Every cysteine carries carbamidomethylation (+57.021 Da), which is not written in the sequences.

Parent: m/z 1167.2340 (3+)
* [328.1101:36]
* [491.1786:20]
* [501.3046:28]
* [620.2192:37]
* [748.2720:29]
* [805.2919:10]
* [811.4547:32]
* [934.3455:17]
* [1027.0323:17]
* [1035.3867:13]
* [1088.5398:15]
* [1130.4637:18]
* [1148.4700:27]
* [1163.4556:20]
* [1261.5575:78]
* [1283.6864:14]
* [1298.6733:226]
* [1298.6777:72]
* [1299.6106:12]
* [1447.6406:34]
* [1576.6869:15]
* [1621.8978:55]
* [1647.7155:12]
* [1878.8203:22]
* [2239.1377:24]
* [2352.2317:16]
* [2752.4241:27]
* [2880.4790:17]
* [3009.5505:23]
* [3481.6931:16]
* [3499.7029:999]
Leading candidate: DPDYEQGETLLWEASGSPLIPLSEFSHPSVAK, high, 98%
Mods: none
Monoisotopic mass: 3498.6831 Da
Precursor error: -0.8 ppm
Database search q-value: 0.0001
Precursor neutral mass: 3498.680 Da
Order not shown by the fragments: D1-D3, S15-S17, P18-I20, P21-L22, S23-H27, P28-K32
Fragment ions:
328.1101  b3
491.1786  b4
501.3046  y5
620.2192  b5
748.2720  b6
805.2919  b7
811.4547  y15^2
934.3455  b8
1027.0323  y20^2
1035.3867  b9
1088.5398  y10
1130.4637  b10-H2O
1148.4700  b10
1261.5575  b11
1283.6864  y24^2
1298.6733  y12
1447.6406  b12
1576.6869  b13
1621.8978  y15
1647.7155  b14
1878.8203  b17
2239.1377  y21
2352.2317  y22
2752.4241  y26
2880.4790  y27
3009.5505  y28
3499.7029  p

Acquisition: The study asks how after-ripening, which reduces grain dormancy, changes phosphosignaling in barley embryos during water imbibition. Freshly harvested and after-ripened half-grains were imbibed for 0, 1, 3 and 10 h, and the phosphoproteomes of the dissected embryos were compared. Digestion: trypsin. The instrument in this experiment was TripleTOF 5600.